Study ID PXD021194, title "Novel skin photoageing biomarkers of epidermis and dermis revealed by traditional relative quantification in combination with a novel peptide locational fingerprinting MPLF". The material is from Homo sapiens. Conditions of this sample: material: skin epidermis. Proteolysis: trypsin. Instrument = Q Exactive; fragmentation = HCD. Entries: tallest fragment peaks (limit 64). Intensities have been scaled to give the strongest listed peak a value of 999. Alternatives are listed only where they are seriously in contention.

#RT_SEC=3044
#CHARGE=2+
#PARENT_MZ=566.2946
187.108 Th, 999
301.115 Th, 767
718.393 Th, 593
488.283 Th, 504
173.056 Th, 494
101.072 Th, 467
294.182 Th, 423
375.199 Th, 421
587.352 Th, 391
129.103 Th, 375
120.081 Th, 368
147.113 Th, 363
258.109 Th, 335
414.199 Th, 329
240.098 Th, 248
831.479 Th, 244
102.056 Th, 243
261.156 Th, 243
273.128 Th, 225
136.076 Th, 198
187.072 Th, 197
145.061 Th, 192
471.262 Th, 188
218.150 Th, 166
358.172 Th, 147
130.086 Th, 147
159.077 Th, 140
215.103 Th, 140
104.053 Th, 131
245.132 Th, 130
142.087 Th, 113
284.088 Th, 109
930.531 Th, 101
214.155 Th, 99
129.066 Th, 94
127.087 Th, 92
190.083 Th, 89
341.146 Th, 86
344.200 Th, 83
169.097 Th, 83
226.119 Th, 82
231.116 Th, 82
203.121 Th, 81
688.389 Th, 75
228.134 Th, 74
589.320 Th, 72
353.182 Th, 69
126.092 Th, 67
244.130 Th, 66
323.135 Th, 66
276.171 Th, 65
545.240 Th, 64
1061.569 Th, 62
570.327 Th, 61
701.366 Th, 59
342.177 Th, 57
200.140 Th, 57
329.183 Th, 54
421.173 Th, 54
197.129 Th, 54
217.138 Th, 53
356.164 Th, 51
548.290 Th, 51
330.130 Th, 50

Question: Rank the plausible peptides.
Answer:
  [+43.0058]-EQIMVLNNK | good

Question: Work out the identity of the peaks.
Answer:
ion	m/z
imm Q	101.07
imm E	102.06
imm M	104.05
y1-H2O	129.10
y1-NH3	130.09
a1	145.06
y1	147.11
b1	173.06
internal LN-CO	200.14
internal MV-CO	203.12
internal IM-CO	217.14
internal LN	228.13
internal MV	231.12
y2-NH3	244.13
internal IM	245.13
y2	261.16
b2-NH3	284.09
y5²⁺	294.18
b2	301.12
internal LNN	342.18
internal IMV	344.20
y3-NH3	358.17
y3	375.20
b3	414.20
y4	488.28
b4	545.24
y5-NH3	570.33
y5	587.35
y6-NH3	701.37
y6	718.39
y7	831.48